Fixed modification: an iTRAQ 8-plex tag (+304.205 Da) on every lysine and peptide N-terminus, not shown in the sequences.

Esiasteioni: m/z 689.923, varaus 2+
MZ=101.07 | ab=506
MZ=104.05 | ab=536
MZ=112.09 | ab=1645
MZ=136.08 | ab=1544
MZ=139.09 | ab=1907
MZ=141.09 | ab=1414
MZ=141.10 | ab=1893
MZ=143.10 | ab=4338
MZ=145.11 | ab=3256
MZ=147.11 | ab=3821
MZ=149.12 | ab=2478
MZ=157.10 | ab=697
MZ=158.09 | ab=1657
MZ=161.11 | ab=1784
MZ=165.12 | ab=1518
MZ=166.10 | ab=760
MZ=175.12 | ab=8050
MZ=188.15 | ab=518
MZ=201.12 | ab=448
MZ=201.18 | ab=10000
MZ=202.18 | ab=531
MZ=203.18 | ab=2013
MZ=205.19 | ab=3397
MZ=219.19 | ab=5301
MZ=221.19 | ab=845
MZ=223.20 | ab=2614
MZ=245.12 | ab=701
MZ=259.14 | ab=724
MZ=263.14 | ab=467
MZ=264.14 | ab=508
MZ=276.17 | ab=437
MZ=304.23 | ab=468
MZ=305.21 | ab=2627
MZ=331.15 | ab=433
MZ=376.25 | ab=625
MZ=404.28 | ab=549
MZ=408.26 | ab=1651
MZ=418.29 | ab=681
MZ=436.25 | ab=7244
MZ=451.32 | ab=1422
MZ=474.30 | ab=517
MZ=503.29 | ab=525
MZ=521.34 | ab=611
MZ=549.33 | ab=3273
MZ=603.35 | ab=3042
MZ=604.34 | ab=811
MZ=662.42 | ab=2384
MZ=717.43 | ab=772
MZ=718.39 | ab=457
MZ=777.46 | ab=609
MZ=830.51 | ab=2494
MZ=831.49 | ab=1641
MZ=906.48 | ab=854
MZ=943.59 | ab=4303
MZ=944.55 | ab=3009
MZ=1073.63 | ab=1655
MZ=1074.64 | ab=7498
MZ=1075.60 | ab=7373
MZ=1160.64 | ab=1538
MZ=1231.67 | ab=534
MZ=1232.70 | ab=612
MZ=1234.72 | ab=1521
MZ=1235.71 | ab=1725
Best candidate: MLLITQVTR, probability 0.99
Modified residues: only the fixed ones
Formula: C54[13C]7H111N16[15N]O16S
Bond coverage: 7 of 8
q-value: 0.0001
Annotated peaks: y1 175.12, y2 276.17, y4 503.29, y5 604.34, y6 717.43, y7 830.51, y8 943.59, b1 436.25, b2 549.33, b3 662.42, y1-NH3 158.09, y2-NH3 259.14, a1 408.26, a2 521.34, imm(Q) 101.07, imm(M) 104.05, imm(R-NH3) 112.09, intact tag 305.21

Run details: The sample originates from Acanthochromis polyacanthus. Sample conditions: material: whole brain; time: juvenile, 5 weeks old; extract: protein, tryptic peptides, SCX fractionated; mixed channels: control and elevated CO2 (short-term, long-term, inter-generational) for sensitive and tolerant parental phenotypes. Digestion of the proteins employed trypsin. Measurements were performed with Q Exactive HF as the instrument.